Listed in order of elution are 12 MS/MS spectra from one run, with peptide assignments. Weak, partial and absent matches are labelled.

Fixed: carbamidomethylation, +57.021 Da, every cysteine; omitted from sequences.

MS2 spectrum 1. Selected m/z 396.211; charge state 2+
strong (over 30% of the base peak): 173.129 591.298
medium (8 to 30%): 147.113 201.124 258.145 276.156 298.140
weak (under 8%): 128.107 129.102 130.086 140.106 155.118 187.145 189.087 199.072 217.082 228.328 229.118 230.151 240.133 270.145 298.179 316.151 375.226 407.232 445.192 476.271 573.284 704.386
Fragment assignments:
173.129: a2
591.298: y5
276.156: y2
298.140: b3-H2O
258.145: y2-H2O
201.124: b2
147.113: y1
476.271: y4
129.102: y1-H2O
573.284: y5-H2O
375.226: y3
316.151: b3
217.082: int. DT
130.086: y1-NH3
229.118: int. ID
189.087: int. DT-CO
445.192: int. DTVE
199.072: int. DT-H2O
704.386: y6
Possible sequences:
1. SIDTVEK (confidence 0.99)
Residues the ladder does not order: none

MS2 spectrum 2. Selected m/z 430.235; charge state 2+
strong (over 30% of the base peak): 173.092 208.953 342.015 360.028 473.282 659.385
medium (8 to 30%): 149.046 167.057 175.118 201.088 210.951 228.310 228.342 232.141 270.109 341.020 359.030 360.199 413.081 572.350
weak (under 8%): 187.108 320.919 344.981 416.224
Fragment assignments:
659.385: y6
473.282: y4
173.092: a2
201.088: b2
360.199: y3
270.109: b3-H2O
572.350: y5
232.141: y2
175.118: y1
Possible sequences:
1. AESVLQGR (confidence 0.99)
Organism: Kingella kingae
Residues the ladder does not order: A1-E2

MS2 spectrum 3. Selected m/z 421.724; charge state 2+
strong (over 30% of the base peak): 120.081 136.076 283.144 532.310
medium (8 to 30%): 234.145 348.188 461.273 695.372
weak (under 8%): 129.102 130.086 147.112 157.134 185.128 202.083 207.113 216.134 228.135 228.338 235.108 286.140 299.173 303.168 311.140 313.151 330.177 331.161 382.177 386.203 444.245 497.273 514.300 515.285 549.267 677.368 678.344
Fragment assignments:
120.081: Imm-F
136.076: Imm-Y
532.310: y5
283.144: a2
695.372: y6
348.188: y3
234.145: y2
461.273: y4
331.161: y3-NH3
185.128: int. AL
311.140: b2
129.102: y1-H2O
235.108: int. YA
157.134: int. AL-CO
147.112: y1
386.203: int. ALNS
515.285: y5-NH3
216.134: y2-H2O
202.083: int. NS
299.173: int. ALN
330.177: y3-H2O
444.245: y4-NH3
228.135: int. LN
207.113: int. YA-CO
130.086: y1-NH3
514.300: y5-H2O
677.368: y6-H2O
382.177: b3
678.344: y6-NH3
Possible sequences:
1. FYALNSK (confidence 0.99)
Residues the ladder does not order: none

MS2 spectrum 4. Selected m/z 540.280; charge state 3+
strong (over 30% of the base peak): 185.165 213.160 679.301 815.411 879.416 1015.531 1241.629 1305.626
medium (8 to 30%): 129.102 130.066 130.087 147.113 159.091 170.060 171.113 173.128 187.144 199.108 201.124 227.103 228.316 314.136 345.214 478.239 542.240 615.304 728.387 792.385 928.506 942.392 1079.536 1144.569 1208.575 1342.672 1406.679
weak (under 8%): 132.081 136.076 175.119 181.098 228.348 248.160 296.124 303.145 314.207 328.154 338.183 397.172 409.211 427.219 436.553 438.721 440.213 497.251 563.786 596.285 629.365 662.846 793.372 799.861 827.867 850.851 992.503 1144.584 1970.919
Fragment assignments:
185.165: a2
1305.626: y11
1241.629: y11-CH4SO
213.160: b2
1015.531: y9-CH4SO
879.416: y7
679.301: y5
199.108: int. TP
1208.575: y10
542.240: y4
1406.679: y12
615.304: y5-CH4SO
1079.536: y9
171.113: int. TP-CO
478.239: y4-CH4SO
227.103: int. PE
1342.672: y12-CH4SO
314.136: int. PES
173.128: int. VT-CO
928.506: y8-CH4SO
728.387: y6-CH4SO
201.124: int. VT
792.385: y6
1144.584: y10-CH4SO
314.207: b3
175.119: y1
440.213: y7++
296.124: int. PES-H2O
181.098: int. TP-H2O
338.183: y2
427.219: int. VTPE
992.503: y8
328.154: int. TPE
596.285: y10-NH3++
136.076: Imm-Y
Possible sequences:
1. IVTPESLSLHGM[Oxidation]YR (confidence 0.99)
Organism: Kingella kingae
Residues the ladder does not order: I1-V2, G11-M12

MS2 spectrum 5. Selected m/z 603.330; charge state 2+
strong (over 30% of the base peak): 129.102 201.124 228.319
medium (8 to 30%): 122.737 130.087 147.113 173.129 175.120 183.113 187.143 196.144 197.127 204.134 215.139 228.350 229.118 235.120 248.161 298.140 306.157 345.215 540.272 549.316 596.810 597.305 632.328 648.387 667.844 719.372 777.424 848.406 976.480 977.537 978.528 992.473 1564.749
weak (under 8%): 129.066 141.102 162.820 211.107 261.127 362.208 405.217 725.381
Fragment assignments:
201.124: a2
129.102: y1-H2O
229.118: b2
549.316: y5
777.424: y7
147.113: y1
977.537: y9
306.157: int. PHA
540.272: b5-H2O
298.140: b3-H2O
648.387: y6
130.087: y1-NH3
211.107: b2-H2O
Possible sequences:
1. DLSLEVPHAPK (confidence 0.99)
Organism: Kingella kingae
Residues the ladder does not order: D1-L2, S3-L4, P7-P10

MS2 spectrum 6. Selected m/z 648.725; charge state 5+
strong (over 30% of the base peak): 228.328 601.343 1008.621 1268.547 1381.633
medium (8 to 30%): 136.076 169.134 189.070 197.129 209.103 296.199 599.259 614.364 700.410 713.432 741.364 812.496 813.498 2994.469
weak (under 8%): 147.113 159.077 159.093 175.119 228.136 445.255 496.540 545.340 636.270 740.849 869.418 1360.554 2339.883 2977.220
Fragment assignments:
1268.547: b11
601.343: y6
1381.633: b12
700.410: y7
813.498: y8
209.103: b2
599.259: b10++
136.076: Imm-Y
445.255: y4
740.849: b13++
228.136: int. VQ
175.119: y1
Possible sequences:
1. HAPNYDHAYQAIVQAGYEQGNVLVGVAAQR (confidence 0.90)
Residues the ladder does not order: H1-A2, P3-Q10, Q14-V22, G25-V26, A27-Q29

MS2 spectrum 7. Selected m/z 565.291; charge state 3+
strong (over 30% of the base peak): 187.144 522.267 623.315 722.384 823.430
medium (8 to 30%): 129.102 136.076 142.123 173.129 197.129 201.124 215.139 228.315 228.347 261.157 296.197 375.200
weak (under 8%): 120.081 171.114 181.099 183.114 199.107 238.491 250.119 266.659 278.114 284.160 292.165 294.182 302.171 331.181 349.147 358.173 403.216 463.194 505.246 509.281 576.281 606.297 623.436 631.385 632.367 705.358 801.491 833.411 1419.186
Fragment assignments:
136.076: Imm-Y
120.081: Imm-F
576.281: b5
294.182: y2
278.114: b2
463.194: b4
250.119: a2
349.147: b3
Possible sequences:
1. NYANILGVQYTYKF (confidence 0.90)
Organism: Kingella kingae
Residues the ladder does not order: N1-Y2, L6-Y12, K13-F14

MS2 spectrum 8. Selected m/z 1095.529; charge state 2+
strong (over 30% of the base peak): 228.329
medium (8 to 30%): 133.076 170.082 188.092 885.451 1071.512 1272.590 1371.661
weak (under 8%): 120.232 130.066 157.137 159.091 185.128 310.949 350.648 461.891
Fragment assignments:
1371.661: y12
1272.590: y11
885.451: y8
1071.512: y9
159.091: Imm-W
185.128: b2
Possible sequences:
1. ALAGEYDVVNSWGNFTYGVK (confidence 0.90)
Organism: Kingella kingae
Residues the ladder does not order: A1-L2, A3-V8, N10-S11, G13-K20

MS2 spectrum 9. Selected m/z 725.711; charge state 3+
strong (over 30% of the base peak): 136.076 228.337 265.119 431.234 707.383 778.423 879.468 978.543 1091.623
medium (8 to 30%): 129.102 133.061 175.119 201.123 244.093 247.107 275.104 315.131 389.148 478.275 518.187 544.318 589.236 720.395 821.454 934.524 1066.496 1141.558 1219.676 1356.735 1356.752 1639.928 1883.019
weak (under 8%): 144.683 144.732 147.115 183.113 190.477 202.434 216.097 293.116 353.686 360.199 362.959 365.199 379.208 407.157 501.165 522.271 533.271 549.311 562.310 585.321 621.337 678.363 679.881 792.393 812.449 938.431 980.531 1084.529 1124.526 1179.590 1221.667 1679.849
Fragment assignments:
879.468: y8
265.119: a2
707.383: y6
778.423: y7
136.076: Imm-Y
431.234: y4
1091.623: y10
978.543: y9
1066.496: b9-H2O
544.318: y5
244.093: int. NE
1219.676: y11
1883.019: y17
478.275: int. LVHQ
389.148: b3-H2O
1356.735: y12
315.131: int. NEA
1639.928: y15
275.104: b2-H2O
175.119: y1
518.187: b4-H2O
201.123: int. VT
1179.590: b10-H2O
938.431: b8-H2O
360.199: y3
379.208: int. HQL
407.157: b3
216.097: int. NE-CO
293.116: b2
183.113: int. VT-H2O
Possible sequences:
1. EYNEALVHQLVTAYLANAR (confidence 0.99)
Organism: Kingella kingae
Residues the ladder does not order: E1-Y2, A5-V7, N17-A18
Probably mixed in: GSSVHSLTVTDGVITVVFNNK, 3+, precursor 725.39. Ions: y1 147.115, y4 522.271, y5 621.337, y7 821.454, b11 1084.529

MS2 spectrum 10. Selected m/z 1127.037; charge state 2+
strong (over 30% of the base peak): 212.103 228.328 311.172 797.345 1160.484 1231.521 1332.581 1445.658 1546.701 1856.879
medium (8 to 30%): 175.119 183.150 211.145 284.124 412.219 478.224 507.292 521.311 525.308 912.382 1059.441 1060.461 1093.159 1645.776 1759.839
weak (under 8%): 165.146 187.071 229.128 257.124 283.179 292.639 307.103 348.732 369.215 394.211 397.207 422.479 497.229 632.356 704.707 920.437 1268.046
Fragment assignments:
1546.701: y14
1332.581: y12
1856.879: y17
797.345: y7
1231.521: y11
212.103: int. PN
1445.658: y13
1160.484: y10
311.172: int. PNV
284.124: b3
183.150: int. PL-CO
478.224: y4
211.145: int. PL
1059.441: y9
525.308: int. PNVTL
1645.776: y15
912.382: y8
412.219: int. PNVT
521.311: int. PLPNV
175.119: y1
1759.839: y16
397.207: b4
369.215: a4
187.071: b2
920.437: y17-NH3++
Possible sequences:
1. GEPLPNVTLTATFDGFDTSDR (confidence 0.99)
Organism: Kingella kingae
Residues the ladder does not order: G1-E2, G15-D17, T18-D20

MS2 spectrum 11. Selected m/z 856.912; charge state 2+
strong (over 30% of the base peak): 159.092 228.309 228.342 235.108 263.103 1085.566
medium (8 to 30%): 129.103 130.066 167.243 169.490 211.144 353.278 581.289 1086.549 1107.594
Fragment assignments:
235.108: a2
263.103: b2
159.092: Imm-W
581.289: y5
1107.594: y10
129.103: y1-H2O
Possible sequences:
1. DFLDDWGLGLGDVYK (confidence 0.60)

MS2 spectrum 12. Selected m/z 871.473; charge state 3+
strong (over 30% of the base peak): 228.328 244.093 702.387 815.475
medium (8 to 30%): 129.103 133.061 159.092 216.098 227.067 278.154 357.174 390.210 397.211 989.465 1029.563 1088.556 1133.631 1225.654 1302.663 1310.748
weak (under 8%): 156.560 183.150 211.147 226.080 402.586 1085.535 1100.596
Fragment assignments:
702.387: y8
815.475: y9
1133.631: y23-H2O++
1310.748: y14
1302.663: b13
1029.563: y11
989.465: b10
1088.556: b11
390.210: y4
216.098: int. GSA
1100.596: y12
Possible sequences:
1. ALGSAEQFNAVLTPLADVLGAAIGASR (confidence 0.90)
Organism: Kingella kingae
Residues the ladder does not order: A1-A10, L12-T13, P14-L15, D17-V18, G20-I23, G24-R27

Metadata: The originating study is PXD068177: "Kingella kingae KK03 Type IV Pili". The sample analysed here came from Kingella kingae PYKK081. Conditions of this sample: strain: KK03; genotype: wild type; material: purified type IV pili; medium: chocolate agar. The protease here was trypsin. Acquisition instrument: Orbitrap Exploris 480.